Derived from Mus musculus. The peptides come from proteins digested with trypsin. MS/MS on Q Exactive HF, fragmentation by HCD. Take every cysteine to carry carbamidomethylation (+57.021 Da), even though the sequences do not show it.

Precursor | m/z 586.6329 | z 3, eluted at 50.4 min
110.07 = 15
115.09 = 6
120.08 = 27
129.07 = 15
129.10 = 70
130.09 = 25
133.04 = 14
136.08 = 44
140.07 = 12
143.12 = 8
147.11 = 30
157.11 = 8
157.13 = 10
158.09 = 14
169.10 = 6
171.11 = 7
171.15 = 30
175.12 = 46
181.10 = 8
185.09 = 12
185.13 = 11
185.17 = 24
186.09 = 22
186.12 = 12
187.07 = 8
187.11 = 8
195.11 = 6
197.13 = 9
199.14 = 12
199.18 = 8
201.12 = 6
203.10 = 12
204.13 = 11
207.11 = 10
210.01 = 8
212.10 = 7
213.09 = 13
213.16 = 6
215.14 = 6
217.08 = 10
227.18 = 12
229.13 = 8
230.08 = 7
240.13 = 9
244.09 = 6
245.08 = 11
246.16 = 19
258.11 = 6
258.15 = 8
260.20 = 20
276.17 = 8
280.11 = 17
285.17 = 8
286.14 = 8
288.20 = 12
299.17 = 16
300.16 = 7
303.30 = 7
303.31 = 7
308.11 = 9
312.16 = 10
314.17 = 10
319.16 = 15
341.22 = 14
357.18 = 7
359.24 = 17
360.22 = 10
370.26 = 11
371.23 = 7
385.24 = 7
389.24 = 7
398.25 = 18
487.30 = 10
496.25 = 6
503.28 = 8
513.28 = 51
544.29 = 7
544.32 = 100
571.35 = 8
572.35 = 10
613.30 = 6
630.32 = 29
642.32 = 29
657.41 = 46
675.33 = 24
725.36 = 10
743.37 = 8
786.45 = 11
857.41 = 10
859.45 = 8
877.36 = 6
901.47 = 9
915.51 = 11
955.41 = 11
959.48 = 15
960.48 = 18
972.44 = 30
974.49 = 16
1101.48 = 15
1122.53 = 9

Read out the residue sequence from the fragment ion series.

Precursor neutral mass is 1756.877 Da (m/z 586.6329, charge state 3+).

y ions in order from the C-terminus, measured from water plus a proton (19.018):
y1 175.12: +156.10 = R
y2 246.16: +71.04 = A
y3 359.24: +113.08 = L/I
y4 487.30: +128.06 = Q
y5 544.32: +57.02 = G
y6 657.41: +113.09 = L/I
y7 786.45: +129.04 = E
y8 901.47: +115.02 = D
Between the last y ion and the whole peptide (MH+): 856.41 = an unread stretch

b ladder, starting at 1.007 for a proton, read from the N-terminus:
b2 285.17: +284.16 = a gap, perhaps Q + R
b3 398.25: +113.08 = L/I
b4 513.28: +115.03 = D
b5 642.32: +129.04 = E
b6 743.37: +101.05 = T
b7 857.41: +114.04 = N
b8 972.44: +115.03 = D
b9 1101.48: +129.04 = E

From these steps alone: <284.16>LDETNDELGQLAR. Leu and Ile weigh the same, so both are written L.

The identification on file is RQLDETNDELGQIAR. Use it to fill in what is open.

RQ weighs 284.160, for the gap of 284.16.
Peptide mass: 1756.870 Da (calculated).

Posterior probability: 99%
Annotated peaks: y1+ (175.12), y2+ (246.16), y3+ (359.24), y4+ (487.30), y5+ (544.32), y6+ (657.41), y7+ (786.45), y8+ (901.47), b2+ (285.17), b3+ (398.25), b4+ (513.28), b5+ (642.32), b6+ (743.37), b7+ (857.41), b8+ (972.44), b9+ (1101.48), y1-H2O+ (157.11), y1-NH3+ (158.09), y2-NH3+ (229.13), b4-NH3+ (496.25), b6-H2O+ (725.36), b8-NH3+ (955.41), a3+ (370.26), internal-LGQ (299.17), internal-ELG (300.16), internal-QLD (357.18)